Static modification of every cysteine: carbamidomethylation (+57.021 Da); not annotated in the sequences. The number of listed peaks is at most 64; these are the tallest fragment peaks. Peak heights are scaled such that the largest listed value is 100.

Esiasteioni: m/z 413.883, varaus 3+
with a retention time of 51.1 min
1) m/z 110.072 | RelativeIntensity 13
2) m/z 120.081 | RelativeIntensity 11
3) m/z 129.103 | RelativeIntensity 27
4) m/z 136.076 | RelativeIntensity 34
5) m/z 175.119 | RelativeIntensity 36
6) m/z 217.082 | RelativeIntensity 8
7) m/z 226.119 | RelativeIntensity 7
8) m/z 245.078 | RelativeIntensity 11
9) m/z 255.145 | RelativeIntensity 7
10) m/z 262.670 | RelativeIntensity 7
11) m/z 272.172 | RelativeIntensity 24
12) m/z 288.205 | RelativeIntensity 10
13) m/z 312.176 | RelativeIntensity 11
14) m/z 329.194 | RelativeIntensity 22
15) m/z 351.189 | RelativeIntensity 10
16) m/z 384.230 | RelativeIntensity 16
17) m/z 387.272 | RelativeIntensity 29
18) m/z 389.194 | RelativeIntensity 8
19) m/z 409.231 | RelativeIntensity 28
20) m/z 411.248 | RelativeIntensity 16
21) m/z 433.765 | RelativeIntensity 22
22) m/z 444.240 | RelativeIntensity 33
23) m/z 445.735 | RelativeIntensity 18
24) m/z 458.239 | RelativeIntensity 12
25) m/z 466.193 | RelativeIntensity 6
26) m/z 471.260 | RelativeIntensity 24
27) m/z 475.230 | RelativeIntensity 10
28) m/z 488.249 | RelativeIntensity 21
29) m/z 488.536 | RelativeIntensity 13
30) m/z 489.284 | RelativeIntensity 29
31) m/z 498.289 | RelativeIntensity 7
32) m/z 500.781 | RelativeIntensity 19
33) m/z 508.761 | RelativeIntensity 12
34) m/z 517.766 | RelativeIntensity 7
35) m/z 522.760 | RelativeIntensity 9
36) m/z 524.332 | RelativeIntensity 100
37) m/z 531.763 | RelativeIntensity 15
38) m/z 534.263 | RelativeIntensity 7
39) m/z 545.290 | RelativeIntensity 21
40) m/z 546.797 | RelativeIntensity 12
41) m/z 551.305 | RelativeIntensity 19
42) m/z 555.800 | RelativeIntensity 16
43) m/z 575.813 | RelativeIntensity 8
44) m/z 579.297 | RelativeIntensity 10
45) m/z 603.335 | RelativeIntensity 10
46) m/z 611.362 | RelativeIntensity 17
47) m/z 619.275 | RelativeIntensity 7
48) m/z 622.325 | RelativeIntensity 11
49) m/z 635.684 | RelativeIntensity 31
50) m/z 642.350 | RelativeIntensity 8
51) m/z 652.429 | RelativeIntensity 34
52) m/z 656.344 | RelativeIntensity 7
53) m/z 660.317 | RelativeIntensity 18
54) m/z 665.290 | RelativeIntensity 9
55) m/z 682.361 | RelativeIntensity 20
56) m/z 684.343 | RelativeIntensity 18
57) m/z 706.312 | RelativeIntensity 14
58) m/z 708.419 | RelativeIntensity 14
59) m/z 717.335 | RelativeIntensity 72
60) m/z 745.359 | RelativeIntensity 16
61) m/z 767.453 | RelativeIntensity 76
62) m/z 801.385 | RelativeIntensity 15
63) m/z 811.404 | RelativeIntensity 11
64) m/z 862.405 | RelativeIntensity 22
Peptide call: [Acetyl]-SDEVDKHVLR
Estimated confidence: very high, 99%
Competing matches: none found
Formula: C52H86N16O19 | Matched intensity: 35%
Assigned peaks:
  175.119 y1
  288.205 y2
  387.272 y3
  524.332 y4
  262.670 y4^2
  652.429 y5
  767.453 y6
  384.230 y6^2
  433.765 y7^2
  498.289 y8^2
  555.800 y9^2
  245.078 b2
  489.284 y8-H2O^2
  546.797 y9-H2O^2
  217.082 a2
  110.072 immonium H

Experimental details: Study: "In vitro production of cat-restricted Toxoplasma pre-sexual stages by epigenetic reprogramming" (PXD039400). The study covers Homo sapiens and Toxoplasma gondii RH. Experimental condition: strain: RH AP2XII-1 mAID / AP2XI-2 mAID; material: infected human foreskin fibroblast cells; genotype: AP2XII-1 and AP2XI-2 conditional double knockdown (auxin-inducible degron); treatment: indole-3-acetic acid (AP2 depletion); time: 48 h; medium: DMEM with 10% fetal bovine serum. Protease: trypsin. Spectra from Q Exactive HF.